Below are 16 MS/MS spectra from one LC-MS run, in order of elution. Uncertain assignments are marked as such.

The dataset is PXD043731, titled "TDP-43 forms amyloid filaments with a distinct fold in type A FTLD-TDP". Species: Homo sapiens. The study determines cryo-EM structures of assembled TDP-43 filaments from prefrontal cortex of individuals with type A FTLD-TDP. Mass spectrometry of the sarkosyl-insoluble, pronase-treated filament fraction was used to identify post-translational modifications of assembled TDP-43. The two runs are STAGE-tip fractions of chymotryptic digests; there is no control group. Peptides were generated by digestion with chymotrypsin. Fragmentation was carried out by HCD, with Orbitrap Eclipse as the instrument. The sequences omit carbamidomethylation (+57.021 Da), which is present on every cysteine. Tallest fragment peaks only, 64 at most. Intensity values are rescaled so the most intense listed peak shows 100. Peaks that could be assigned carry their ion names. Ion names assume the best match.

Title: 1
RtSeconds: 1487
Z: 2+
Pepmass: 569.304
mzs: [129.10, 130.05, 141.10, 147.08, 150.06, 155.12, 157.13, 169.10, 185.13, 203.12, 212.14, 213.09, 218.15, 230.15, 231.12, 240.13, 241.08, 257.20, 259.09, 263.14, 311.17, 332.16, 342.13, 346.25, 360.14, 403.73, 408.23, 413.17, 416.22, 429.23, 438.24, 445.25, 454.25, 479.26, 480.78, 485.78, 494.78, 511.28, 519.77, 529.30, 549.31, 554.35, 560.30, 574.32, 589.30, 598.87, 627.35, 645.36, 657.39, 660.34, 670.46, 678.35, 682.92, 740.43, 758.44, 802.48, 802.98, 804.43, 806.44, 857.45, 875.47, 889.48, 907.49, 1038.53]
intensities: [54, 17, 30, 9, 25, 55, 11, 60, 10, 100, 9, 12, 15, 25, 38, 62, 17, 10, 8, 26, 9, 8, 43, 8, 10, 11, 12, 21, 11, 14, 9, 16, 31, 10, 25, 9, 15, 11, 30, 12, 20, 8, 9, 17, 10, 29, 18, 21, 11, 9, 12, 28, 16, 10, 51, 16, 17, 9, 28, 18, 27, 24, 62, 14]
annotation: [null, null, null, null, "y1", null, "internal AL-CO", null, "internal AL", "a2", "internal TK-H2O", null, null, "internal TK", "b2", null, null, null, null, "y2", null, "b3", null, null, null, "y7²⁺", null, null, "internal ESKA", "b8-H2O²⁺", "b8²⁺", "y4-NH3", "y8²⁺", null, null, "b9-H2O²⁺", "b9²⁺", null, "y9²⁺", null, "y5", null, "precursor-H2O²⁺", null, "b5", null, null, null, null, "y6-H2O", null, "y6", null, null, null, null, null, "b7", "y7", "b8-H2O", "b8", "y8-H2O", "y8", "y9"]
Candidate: VMTKESKALM
P(correct): 99%
Other candidates: n/a
Elemental formula: C48H88N12O15S2
Monoisotopic mass: 1136.5934 Da
Organism: Homo sapiens
Specificity: one end was not made by the enzyme

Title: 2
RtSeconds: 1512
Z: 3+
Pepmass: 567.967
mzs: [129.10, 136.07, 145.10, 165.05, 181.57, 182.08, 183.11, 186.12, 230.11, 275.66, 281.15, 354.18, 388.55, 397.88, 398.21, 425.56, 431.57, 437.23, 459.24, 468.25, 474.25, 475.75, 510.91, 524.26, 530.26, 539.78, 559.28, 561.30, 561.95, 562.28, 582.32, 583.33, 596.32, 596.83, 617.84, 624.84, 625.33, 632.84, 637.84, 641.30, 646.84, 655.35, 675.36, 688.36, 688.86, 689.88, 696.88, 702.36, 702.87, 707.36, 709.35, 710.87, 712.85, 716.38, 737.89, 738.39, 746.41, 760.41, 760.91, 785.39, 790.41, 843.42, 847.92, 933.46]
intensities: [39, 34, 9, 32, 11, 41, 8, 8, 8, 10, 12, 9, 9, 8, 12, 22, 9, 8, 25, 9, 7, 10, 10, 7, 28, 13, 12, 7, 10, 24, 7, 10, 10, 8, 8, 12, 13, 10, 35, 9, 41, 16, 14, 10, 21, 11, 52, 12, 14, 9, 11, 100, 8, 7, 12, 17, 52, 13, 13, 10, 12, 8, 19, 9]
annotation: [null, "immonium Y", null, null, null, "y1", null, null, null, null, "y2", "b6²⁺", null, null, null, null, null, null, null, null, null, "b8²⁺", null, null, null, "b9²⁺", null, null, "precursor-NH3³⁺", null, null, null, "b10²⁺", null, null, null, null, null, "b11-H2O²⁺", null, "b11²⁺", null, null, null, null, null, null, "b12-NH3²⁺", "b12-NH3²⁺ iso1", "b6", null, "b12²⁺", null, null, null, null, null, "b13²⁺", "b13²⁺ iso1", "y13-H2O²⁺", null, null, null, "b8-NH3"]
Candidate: LRGNHESRQITQVY at M+1
P(correct): 95%
Other candidates: n/a
Elemental formula: C72H117N25O23
Monoisotopic mass: 1699.8754 Da

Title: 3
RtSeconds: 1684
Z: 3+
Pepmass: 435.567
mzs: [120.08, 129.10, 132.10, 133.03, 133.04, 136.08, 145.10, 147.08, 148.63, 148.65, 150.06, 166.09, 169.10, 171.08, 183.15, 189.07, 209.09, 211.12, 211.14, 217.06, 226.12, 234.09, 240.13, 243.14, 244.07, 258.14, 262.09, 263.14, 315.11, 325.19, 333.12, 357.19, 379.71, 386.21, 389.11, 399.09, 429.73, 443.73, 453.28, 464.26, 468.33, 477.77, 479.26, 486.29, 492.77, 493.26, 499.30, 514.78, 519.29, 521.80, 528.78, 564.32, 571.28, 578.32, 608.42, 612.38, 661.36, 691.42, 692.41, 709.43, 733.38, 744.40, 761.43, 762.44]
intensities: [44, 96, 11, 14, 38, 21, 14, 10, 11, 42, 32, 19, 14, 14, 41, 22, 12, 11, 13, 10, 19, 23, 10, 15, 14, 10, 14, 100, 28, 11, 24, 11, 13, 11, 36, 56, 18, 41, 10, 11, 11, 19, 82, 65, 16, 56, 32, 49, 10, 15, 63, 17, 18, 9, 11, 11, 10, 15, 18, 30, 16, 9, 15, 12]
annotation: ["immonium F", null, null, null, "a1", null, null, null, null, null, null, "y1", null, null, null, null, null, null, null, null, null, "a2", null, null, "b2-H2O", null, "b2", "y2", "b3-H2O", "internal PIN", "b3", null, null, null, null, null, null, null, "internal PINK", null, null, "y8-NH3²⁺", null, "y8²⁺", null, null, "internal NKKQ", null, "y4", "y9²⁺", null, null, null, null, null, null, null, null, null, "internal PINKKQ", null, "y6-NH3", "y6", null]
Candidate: CTAPINKKQPF at M+1
P(correct): 99%
Other candidates: n/a
Elemental formula: C58H94N16O16S
Monoisotopic mass: 1302.6754 Da
Organism: Homo sapiens

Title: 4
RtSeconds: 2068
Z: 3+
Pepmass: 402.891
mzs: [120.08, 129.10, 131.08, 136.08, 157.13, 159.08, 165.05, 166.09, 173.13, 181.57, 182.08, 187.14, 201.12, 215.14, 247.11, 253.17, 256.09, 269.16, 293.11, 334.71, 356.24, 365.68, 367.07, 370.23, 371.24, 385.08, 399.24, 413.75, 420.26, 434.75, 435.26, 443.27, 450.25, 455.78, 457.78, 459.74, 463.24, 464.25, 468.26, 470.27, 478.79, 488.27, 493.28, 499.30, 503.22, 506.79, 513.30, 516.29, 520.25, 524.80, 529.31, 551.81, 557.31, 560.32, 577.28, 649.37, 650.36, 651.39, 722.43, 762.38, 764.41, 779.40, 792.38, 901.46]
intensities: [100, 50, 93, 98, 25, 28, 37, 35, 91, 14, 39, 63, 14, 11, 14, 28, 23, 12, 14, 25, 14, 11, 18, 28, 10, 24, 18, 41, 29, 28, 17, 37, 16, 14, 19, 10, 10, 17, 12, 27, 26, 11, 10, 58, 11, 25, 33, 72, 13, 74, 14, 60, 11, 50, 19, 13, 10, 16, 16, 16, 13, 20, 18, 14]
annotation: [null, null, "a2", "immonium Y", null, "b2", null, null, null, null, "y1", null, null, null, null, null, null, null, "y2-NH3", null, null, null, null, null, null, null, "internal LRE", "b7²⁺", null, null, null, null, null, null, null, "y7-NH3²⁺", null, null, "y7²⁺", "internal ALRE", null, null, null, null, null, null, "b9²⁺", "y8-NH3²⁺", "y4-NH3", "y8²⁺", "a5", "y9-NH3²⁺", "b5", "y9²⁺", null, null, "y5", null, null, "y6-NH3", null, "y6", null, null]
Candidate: SALREIRAQY
P(correct): 99%
Other candidates: n/a
Elemental formula: C52H87N17O16
Monoisotopic mass: 1205.6517 Da
Organism: Homo sapiens
Specificity: one end was not made by the enzyme

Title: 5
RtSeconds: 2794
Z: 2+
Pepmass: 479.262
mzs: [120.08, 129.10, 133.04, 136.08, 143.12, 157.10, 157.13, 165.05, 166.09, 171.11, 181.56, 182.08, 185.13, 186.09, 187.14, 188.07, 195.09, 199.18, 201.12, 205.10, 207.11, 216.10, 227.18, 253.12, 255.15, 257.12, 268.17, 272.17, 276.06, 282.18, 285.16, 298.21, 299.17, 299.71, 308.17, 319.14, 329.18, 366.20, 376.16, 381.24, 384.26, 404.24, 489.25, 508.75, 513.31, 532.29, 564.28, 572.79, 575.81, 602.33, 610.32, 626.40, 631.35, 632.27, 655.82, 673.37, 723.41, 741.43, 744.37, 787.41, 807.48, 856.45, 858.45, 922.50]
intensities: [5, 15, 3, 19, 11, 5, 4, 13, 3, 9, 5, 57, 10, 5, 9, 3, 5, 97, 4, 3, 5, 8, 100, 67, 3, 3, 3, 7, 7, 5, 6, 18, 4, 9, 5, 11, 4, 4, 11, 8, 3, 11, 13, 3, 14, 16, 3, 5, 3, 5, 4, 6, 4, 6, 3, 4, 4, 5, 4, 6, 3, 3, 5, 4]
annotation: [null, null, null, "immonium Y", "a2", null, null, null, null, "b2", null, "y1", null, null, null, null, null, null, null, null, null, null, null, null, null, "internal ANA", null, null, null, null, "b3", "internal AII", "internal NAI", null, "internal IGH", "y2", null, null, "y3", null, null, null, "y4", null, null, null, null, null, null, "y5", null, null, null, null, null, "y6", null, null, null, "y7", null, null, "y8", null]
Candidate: VANAIIGHY
P(correct): 99%
Other candidates: n/a
Elemental formula: C44H68N12O12
Monoisotopic mass: 956.5080 Da
Organism: Homo sapiens
Specificity: one end was not made by the enzyme

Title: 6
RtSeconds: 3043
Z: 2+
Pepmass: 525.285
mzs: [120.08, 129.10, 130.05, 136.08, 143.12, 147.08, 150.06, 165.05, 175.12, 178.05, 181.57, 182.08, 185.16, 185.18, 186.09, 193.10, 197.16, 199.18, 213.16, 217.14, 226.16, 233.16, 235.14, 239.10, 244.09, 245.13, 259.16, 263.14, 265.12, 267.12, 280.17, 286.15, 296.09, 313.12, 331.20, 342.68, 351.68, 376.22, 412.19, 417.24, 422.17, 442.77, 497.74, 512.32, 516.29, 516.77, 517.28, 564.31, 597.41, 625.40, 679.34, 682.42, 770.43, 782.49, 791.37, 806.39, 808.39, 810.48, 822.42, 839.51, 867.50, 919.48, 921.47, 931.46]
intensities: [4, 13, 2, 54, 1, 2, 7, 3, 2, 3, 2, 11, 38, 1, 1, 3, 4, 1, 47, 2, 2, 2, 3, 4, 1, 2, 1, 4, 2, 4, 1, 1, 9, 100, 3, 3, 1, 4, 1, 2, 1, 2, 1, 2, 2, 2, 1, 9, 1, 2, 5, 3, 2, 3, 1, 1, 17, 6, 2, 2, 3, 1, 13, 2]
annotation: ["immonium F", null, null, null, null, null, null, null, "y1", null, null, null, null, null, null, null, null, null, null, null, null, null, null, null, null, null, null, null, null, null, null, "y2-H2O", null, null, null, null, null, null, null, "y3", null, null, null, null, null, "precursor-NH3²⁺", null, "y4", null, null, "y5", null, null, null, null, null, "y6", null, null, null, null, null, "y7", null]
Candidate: KIEDFLER
P(correct): 80%
Other candidates: KLEDFRLE, probability 5%

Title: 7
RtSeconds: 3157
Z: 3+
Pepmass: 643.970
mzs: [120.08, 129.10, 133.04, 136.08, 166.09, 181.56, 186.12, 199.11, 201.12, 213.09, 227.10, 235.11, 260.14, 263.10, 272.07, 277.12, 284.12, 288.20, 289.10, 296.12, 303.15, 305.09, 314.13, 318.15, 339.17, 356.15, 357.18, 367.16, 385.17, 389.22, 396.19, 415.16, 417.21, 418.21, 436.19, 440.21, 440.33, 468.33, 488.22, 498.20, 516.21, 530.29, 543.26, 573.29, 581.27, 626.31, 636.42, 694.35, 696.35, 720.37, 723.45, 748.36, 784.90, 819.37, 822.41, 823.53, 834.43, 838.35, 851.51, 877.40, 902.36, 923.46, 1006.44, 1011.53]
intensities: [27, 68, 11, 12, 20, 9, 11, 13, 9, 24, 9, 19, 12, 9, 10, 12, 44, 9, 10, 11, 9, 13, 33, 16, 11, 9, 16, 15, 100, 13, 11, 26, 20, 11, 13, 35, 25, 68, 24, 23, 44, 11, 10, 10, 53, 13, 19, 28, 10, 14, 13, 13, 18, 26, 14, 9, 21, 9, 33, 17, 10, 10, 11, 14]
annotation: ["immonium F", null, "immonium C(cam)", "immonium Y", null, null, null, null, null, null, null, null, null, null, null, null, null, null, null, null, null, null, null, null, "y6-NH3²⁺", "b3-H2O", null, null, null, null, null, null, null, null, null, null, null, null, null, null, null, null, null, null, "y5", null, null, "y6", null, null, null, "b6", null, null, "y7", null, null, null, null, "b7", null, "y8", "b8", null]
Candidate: GRCQVFEETQIGGERY at M+1
P(correct): 90%
Other candidates: n/a
Elemental formula: C81H125N25O28S
Monoisotopic mass: 1927.8847 Da
Organism: Homo sapiens

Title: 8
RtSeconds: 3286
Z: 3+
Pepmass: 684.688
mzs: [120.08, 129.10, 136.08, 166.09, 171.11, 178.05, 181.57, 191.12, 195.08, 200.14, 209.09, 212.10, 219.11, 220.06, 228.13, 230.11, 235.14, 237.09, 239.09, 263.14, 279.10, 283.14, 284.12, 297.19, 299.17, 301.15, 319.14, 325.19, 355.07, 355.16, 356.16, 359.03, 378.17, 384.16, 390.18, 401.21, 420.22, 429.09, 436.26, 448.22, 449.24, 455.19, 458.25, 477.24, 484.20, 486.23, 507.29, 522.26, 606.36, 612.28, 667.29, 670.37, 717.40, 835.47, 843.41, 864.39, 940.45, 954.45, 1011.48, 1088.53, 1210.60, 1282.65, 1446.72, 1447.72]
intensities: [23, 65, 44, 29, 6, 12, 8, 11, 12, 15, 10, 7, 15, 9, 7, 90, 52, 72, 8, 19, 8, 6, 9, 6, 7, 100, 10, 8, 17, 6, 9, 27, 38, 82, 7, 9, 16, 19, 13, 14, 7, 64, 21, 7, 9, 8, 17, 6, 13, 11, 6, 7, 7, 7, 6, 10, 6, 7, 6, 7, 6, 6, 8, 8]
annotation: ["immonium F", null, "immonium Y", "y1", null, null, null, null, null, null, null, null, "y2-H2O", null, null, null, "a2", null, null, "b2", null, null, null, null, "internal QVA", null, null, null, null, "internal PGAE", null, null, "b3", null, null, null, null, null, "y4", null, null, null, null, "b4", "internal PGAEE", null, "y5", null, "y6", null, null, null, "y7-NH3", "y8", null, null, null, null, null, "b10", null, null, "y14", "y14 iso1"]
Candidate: VYDVKPGAEEQTQVAKAAF at M+1
P(correct): 99%
Other candidates: n/a
Elemental formula: C92H143N23O30
Monoisotopic mass: 2050.0371 Da
Organism: Homo sapiens

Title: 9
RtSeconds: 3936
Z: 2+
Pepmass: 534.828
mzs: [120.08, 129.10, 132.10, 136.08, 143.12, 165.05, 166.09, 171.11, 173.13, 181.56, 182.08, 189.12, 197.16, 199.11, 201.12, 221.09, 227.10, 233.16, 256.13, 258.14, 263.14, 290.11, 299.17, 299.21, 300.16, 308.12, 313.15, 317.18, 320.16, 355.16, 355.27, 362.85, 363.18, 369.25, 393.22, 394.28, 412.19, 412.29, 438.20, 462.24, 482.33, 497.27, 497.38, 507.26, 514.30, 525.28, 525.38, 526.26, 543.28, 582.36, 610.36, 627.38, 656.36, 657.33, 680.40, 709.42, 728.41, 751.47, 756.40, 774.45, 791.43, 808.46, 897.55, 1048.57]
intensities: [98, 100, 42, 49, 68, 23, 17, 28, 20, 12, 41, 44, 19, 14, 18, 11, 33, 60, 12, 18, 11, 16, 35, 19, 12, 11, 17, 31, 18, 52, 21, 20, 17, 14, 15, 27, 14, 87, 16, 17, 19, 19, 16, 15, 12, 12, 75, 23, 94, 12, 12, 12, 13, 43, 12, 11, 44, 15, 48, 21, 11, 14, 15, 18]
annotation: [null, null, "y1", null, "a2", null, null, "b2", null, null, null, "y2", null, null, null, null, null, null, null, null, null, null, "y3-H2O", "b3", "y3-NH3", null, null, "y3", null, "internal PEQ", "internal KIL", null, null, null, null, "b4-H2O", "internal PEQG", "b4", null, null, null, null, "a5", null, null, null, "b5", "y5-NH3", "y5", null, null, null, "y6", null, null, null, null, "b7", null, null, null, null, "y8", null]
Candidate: AVKILPEQGL at M+1
P(correct): 99%
Other candidates: n/a
Elemental formula: C49H86N12O14
Monoisotopic mass: 1066.6386 Da
Organism: Homo sapiens

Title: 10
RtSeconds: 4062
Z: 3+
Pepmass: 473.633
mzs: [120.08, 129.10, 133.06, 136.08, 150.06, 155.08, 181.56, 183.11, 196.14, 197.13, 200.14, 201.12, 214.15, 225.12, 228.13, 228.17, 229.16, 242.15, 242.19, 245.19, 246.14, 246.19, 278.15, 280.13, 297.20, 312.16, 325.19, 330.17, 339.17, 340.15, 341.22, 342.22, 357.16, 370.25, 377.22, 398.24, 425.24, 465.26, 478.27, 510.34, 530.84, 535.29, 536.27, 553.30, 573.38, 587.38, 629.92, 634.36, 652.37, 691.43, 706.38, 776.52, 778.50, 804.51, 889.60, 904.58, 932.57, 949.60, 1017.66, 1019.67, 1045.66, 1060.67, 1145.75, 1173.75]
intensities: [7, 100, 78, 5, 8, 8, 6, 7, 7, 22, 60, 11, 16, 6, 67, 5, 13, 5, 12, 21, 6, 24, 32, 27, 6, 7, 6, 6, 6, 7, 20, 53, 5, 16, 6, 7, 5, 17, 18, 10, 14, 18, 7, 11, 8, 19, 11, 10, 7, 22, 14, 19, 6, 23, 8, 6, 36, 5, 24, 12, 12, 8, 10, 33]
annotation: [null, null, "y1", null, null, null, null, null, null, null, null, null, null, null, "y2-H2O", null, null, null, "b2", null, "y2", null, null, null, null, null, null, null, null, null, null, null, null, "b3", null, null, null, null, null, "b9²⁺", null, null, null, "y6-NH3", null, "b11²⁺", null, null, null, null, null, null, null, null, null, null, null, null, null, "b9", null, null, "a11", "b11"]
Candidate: IKQIPRILGPGLN
P(correct): 90%
Other candidates: n/a
Elemental formula: C65H115N19O16
Monoisotopic mass: 1417.8769 Da
Organism: Homo sapiens
Specificity: one end was not made by the enzyme

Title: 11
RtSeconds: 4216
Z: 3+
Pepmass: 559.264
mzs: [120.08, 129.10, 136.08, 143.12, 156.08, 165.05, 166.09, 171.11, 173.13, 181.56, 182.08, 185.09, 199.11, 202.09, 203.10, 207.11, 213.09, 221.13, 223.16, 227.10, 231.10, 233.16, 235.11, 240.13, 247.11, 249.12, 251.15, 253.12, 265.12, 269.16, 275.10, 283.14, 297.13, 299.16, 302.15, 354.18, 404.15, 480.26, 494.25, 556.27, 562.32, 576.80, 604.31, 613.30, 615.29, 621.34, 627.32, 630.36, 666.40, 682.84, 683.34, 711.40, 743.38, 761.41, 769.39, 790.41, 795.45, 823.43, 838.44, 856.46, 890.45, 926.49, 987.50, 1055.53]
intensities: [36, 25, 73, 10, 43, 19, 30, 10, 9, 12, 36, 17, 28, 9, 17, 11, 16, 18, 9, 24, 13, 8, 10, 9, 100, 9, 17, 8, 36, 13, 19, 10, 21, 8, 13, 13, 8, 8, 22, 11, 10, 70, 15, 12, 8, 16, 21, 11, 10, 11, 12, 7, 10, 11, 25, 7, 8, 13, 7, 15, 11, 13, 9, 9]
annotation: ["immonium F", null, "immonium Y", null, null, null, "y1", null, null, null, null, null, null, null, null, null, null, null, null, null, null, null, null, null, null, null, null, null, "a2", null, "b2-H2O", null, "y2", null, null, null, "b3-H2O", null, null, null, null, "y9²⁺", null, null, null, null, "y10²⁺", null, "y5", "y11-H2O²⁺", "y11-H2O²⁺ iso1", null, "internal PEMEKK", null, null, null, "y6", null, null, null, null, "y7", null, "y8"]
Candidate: EYETPEMEKKIMF at M+1
P(correct): 99%
Other candidates: n/a
Elemental formula: C75H115N15O24S2
Monoisotopic mass: 1673.7681 Da
Organism: Homo sapiens

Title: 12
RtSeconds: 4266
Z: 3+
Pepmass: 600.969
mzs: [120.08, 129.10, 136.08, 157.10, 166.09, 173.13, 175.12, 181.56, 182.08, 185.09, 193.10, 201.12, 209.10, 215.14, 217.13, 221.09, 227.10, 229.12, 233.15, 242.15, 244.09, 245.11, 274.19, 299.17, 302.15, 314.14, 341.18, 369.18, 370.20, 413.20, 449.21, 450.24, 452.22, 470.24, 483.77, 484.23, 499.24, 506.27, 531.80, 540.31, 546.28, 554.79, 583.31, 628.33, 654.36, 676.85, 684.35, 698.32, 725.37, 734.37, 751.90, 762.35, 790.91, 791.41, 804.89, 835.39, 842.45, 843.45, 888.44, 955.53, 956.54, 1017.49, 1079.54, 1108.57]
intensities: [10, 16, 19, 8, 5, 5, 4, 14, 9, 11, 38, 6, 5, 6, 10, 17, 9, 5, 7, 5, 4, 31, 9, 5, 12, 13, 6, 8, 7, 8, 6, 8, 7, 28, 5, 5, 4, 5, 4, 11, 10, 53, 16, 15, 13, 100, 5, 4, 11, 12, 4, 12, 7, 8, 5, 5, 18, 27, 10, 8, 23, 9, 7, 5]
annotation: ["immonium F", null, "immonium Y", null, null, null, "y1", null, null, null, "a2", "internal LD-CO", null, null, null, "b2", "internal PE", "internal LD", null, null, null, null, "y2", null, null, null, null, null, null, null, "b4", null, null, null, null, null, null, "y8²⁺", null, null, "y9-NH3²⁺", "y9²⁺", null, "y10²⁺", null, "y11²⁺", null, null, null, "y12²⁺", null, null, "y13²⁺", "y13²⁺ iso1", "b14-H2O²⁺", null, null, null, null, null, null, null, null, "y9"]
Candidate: GYLDPFPPEERPEVR
P(correct): 99%
Other candidates: n/a
Elemental formula: C82H121N21O25
Monoisotopic mass: 1799.8842 Da
Organism: Homo sapiens
Specificity: one end was not made by the enzyme

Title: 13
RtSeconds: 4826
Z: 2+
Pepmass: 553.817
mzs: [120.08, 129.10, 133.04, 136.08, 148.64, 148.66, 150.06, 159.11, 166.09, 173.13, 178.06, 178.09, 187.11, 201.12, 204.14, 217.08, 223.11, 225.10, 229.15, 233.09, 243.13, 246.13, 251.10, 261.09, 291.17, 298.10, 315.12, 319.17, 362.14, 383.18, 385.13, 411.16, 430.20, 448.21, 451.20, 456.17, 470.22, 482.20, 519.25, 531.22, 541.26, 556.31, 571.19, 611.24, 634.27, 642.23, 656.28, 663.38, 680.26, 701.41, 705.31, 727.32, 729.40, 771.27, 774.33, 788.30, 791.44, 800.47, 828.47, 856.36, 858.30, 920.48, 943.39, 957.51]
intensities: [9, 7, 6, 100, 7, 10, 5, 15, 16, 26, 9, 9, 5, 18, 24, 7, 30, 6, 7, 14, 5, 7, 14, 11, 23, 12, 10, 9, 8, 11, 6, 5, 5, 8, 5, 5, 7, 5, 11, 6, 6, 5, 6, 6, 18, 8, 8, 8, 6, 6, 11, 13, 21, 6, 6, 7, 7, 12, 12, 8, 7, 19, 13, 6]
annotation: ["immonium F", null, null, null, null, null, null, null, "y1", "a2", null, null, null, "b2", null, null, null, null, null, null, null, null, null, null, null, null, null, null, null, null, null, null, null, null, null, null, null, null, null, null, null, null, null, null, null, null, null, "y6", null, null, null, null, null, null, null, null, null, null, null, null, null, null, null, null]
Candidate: SLLEGQKIAF at M+1
P(correct): 50%
Other candidates: n/a

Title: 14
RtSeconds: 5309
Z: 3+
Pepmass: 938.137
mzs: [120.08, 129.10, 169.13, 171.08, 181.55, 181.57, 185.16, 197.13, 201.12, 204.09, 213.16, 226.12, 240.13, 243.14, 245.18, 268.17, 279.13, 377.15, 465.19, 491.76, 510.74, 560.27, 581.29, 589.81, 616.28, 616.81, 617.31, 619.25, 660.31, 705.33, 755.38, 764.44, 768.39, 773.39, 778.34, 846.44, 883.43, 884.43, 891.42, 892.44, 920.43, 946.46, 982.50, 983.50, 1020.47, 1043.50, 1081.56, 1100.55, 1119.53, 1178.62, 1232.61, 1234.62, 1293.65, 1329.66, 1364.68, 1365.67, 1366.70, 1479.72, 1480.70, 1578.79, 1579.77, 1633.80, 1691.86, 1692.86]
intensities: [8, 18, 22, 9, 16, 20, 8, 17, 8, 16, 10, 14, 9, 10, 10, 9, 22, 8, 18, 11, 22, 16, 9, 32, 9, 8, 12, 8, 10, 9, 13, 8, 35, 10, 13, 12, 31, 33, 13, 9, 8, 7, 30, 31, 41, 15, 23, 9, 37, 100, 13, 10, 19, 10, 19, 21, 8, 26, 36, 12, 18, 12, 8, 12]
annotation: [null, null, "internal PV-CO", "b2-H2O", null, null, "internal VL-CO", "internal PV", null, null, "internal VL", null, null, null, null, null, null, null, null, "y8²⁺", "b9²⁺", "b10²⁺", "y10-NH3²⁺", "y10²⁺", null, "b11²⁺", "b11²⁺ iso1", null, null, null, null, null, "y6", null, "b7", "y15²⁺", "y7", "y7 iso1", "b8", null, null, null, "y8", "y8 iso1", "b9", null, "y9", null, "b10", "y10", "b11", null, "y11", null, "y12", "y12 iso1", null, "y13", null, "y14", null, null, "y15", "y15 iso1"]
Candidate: TSNKSMEIEVLVDADPVVDSSQKRY at M+2
P(correct): 99%
Other candidates: n/a
Elemental formula: C119H196N32O44S
Monoisotopic mass: 2809.3804 Da
Organism: Homo sapiens

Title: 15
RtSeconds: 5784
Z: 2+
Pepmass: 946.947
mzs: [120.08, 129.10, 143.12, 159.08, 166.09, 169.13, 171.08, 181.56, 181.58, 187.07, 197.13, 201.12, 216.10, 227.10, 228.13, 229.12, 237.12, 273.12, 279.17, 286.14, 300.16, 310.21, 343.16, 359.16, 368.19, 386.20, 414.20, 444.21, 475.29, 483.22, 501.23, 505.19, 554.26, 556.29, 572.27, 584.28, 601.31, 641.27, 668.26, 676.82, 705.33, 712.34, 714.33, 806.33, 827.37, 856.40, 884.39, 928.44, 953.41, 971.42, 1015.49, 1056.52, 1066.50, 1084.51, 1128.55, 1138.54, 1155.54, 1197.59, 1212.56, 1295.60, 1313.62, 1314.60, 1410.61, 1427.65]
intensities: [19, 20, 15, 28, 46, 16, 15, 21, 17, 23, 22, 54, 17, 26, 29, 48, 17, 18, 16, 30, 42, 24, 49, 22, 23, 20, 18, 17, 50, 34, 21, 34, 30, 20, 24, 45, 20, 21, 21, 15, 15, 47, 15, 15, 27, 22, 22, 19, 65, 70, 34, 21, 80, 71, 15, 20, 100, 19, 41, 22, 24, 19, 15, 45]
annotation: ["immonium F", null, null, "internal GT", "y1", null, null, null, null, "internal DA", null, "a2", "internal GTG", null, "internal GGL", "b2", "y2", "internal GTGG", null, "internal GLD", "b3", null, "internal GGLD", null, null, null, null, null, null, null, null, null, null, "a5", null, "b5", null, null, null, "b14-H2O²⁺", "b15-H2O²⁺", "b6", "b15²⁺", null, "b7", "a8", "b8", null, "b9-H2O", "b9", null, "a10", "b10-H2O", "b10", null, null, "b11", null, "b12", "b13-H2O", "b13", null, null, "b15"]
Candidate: DIAFHQDGSLAGTGGLDAF at M+1
P(correct): 99%
Other candidates: n/a
Elemental formula: C83H122N22O29
Monoisotopic mass: 1890.8748 Da
Organism: Homo sapiens

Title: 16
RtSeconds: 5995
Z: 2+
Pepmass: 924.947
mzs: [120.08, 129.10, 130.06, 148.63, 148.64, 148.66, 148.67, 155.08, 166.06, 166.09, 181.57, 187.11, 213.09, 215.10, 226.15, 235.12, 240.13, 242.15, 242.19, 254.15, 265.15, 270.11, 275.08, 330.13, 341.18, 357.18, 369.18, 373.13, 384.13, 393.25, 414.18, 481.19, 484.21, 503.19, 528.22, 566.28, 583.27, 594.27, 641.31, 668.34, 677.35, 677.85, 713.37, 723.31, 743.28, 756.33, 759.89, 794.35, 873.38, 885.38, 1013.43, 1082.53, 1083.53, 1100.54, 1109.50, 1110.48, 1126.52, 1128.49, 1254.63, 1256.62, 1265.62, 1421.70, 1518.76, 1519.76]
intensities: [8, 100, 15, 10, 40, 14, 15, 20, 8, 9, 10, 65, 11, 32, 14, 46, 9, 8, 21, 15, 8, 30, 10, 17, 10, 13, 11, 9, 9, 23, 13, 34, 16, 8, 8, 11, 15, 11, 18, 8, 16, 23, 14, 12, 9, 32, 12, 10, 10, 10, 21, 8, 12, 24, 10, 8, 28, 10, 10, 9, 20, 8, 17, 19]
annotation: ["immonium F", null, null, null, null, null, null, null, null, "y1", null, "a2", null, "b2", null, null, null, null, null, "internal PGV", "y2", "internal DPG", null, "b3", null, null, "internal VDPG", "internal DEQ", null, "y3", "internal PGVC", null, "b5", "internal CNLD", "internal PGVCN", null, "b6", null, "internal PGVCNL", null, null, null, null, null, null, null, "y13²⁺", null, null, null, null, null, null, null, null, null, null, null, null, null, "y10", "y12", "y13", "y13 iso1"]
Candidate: DVDPGVCNLDEQLKVF at M+1
P(correct): 99%
Other candidates: n/a
Elemental formula: C80H126N20O28S
Monoisotopic mass: 1846.8771 Da
Organism: Homo sapiens